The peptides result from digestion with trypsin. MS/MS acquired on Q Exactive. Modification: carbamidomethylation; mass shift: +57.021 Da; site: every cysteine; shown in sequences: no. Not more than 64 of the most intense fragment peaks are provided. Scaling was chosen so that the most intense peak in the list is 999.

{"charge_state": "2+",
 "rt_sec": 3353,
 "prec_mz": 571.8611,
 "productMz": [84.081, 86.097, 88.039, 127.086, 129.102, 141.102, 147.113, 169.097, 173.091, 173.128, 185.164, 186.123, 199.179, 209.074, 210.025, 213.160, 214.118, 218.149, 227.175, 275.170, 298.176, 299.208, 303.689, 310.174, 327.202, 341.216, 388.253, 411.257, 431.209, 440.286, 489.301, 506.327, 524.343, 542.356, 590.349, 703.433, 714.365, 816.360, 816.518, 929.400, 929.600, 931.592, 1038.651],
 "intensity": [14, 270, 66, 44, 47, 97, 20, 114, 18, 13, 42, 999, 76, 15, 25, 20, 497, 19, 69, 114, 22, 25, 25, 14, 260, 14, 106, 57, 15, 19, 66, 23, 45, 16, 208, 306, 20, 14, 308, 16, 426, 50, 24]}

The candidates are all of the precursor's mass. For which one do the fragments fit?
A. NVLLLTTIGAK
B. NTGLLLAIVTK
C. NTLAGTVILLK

Answer: A
Matched b and y fragment ions: 12 for A, 1 for B and 1 for C.

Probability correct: 0.99
Identified fragments: 84.081 [immonium K-17], 86.097 [immonium L/I], 129.102 [y1-18], 147.113 [y1], 185.164 [internal VL-28], 186.123 [a2], 199.179 [internal LL-28], 213.160 [internal VL], 214.118 [b2], 218.149 [y2], 227.175 [internal LL], 275.170 [y3], 299.208 [a3], 310.174 [b3-17], 327.202 [b3], 388.253 [y4], 440.286 [b4], 489.301 [y5], 506.327 [y10-17^2], 590.349 [y6], 703.433 [y7], 816.518 [y8], 929.600 [y9]